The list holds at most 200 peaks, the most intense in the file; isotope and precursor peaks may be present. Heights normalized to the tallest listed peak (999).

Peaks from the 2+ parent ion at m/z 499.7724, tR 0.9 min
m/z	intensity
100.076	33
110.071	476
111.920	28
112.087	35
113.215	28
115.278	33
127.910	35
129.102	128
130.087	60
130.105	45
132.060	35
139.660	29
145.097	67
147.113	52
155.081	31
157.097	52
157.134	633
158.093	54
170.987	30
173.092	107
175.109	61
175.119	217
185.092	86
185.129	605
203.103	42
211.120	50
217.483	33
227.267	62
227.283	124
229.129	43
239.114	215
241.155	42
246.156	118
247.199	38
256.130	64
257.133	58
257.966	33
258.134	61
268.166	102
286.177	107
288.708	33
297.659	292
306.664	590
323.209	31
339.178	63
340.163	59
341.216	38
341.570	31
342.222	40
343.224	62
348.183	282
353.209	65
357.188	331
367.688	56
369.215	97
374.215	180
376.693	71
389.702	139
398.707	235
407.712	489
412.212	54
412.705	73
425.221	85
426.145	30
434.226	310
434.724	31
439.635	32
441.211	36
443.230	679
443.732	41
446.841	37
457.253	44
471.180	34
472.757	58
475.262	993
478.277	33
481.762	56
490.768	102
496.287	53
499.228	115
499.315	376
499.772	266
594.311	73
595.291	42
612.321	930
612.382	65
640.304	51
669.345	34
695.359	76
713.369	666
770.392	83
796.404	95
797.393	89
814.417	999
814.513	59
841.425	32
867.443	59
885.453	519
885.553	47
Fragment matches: 175.119 is y1, 246.156 is y2, 374.215 is y3, 475.262 is y4, 612.321 is y5, 306.664 is y5(2+), 713.369 is y6, 357.188 is y6(2+), 814.417 is y7, 407.712 is y7(2+), 885.453 is y8, 443.230 is y8(2+), 185.129 is b2, 286.177 is b3, 158.093 is y1-NH3, 229.129 is y2-NH3, 457.253 is y4-H2O, 594.311 is y5-H2O, 595.291 is y5-NH3, 297.659 is y5-H2O(2+), 695.359 is y6-H2O, 348.183 is y6-H2O(2+), 796.404 is y7-H2O, 797.393 is y7-NH3, 398.707 is y7-H2O(2+), 867.443 is y8-H2O, 434.226 is y8-H2O(2+), 268.166 is b3-H2O, 369.215 is b4-H2O, 157.134 is a2, 490.768 is parent-H2O(2+), 499.772 is parent(2+), 145.097 is AT-CO internal, 155.081 is AT-H2O internal, 173.092 is AT internal, 175.109 is TT-CO internal, 185.092 is TT-H2O internal, 203.103 is TT internal, 211.120 is TH-CO internal, 239.114 is TH internal, 340.163 is TTH internal, 441.211 is TTHT internal, 110.071 is immonium H, 112.087 is immonium R-NH3, 434.724 is y8-H2O(2+) 13C, 443.732 is y8(2+) 13C
Potential peptides:
  IATTHTQAR 99%
Formula: C41H71N15O14
Calculated mass: 997.5305 Da
Cleavages seen: 8 of 8
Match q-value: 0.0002
Cleavage: one end was not made by the enzyme
Stretches of unproven order: none

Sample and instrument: Proteins were cut into peptides with trypsin. Note that fragmentation was by HCD.